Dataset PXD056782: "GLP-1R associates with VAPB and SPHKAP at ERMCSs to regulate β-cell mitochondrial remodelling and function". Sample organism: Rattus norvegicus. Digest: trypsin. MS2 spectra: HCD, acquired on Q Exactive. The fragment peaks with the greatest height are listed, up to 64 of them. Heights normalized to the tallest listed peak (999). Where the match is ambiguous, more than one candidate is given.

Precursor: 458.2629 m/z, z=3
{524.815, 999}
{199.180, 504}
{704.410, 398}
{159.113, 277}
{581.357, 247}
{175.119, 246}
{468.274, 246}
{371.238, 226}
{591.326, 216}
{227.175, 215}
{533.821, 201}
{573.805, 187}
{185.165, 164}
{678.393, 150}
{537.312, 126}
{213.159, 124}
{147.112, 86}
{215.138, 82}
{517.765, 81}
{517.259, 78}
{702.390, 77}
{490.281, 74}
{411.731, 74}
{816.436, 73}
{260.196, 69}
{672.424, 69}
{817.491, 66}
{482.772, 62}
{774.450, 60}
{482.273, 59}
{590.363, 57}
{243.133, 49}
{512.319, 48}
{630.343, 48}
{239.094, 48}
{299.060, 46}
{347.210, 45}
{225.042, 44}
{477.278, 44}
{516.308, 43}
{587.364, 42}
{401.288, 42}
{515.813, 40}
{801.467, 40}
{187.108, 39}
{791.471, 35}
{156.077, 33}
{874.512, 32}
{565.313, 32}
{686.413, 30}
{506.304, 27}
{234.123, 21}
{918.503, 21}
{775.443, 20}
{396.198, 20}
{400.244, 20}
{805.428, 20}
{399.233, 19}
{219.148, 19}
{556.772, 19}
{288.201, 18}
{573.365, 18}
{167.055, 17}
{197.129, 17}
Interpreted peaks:
* 175.119 = y1
* 197.129 = internal-PV
* 199.180 = a2
* 215.138 = internal-LE-CO
* 227.175 = b2
* 243.133 = internal-LE
* 347.210 = y6-H3PO4++
* 371.238 = y3
* 396.198 = y6++
* 399.233 = internal-LER
* 411.731 = y7-H3PO4++
* 468.274 = y8-H3PO4++
* 512.319 = internal-LLER
* 517.259 = y8++
* 517.765 = y8++ M+1
* 524.815 = y9-H3PO4++
* 537.312 = y5-H3PO4
* 573.805 = y9++
* 581.357 = y10-H3PO4++
* 630.343 = y10++
Peptide: LLLLERPS[+79.9663]PVR (prob. 98%)
Mods: phosphorylation on S8; Formula: C59H106N17O18P; Share of listed intensity explained: 54%; Bonds covered: 6 of 10; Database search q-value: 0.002; From protein: RNA-binding protein 15 (Rbm15, M0R3Z8); Position in protein: 694-704; Organism: Rattus norvegicus; Precursor neutral mass: 1371.767 Da; Stretches of unproven order: L4-E5, R6-S8, P9-V10